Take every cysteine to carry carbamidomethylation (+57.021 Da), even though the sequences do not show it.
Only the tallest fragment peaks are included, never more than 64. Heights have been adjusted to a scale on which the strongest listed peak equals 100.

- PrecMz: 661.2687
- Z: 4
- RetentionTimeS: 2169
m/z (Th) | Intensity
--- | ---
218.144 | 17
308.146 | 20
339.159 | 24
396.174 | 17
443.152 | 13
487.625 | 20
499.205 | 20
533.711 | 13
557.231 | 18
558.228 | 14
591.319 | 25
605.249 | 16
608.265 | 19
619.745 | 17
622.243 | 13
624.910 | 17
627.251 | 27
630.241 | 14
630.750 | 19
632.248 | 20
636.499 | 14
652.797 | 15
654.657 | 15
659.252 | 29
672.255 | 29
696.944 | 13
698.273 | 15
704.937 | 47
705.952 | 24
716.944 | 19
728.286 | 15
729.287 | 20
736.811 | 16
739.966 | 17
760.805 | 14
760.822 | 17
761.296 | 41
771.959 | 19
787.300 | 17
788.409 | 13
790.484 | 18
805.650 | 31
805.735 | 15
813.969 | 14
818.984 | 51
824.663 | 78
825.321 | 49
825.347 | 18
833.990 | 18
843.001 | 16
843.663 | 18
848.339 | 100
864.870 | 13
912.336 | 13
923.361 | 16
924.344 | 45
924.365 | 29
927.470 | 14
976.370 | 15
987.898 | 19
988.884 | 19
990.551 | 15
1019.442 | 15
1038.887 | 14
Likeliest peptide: VAGTMAHEMGHNFGMFHDDYSCK (0.99)
Elemental formula: C112H160N32O35S4 | Precursor mass error: -5.7 ppm | Organism: Homo sapiens | Order not shown by the fragments: A6-H7, M9-H11, N12-F13, G14-F16, Y20-K23
Peak assignments: y4 = 557.231, y10^2 = 630.241, y5 = 672.255, y18^3 = 728.286, y12^2 = 760.805, y19^3 = 771.959, y6 = 787.300, y20^3 = 805.650, y21^3 = 824.663, y22^3 = 848.339, y15^2 = 923.361, y7 = 924.344, y16^2 = 987.898

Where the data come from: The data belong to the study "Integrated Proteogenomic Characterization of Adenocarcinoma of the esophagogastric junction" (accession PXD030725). Sample source (organism): Homo sapiens. Tissue ground under liquid nitrogen, lysed, TCA precipitated, trypsin digested; phosphopeptides enriched by IMAC; nanoElute reversed-phase gradient, timsTOF Pro in PASEF mode. Sample conditions: material: esophagogastric junction tissue. Protease: trypsin.